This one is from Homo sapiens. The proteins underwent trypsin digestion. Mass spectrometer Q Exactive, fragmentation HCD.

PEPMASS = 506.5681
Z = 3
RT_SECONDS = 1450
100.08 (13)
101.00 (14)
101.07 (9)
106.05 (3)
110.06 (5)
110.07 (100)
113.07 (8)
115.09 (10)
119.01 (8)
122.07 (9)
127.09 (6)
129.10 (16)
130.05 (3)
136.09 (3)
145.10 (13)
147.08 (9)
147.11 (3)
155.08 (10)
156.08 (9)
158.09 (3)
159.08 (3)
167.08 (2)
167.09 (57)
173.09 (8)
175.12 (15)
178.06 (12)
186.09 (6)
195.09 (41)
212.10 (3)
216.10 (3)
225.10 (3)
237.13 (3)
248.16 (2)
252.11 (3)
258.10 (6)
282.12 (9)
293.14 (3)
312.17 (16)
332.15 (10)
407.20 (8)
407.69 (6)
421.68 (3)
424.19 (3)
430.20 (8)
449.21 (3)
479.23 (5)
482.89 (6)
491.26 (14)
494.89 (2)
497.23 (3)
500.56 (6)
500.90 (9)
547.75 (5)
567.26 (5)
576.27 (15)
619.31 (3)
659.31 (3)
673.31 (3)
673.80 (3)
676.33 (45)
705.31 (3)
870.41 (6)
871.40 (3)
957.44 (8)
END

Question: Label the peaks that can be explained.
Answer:
y1	175.12
y4	491.26
y5	619.31
y6	676.33
y7(2+)	407.20
y8	870.41
y9	957.44
y9(2+)	479.23
y10(2+)	547.75
y11(2+)	576.27
y12(3+)	430.20
y13(2+)	673.31
y13(3+)	449.21
y14(3+)	482.89
b2	173.09
b5	424.19
b8	705.31
b9(2+)	421.68
y1-NH3	158.09
y6-NH3	659.31
y11-H2O(2+)	567.26
b2-H2O	155.08
b3-H2O	212.10
a2	145.10
precursor-H2O(3+)	500.56
precursor-NH3(3+)	500.90
TG internal	159.08
GH-CO internal	167.09
GQ internal	186.09
GH internal	195.09
QS internal	216.10
HS internal	225.10
GHG internal	252.11
GHS internal	282.12
HGH internal	332.15
imm. Q	101.07
imm. H	110.07

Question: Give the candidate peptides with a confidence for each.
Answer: ATGHGHSGHGQSTQR
Confidence: 99%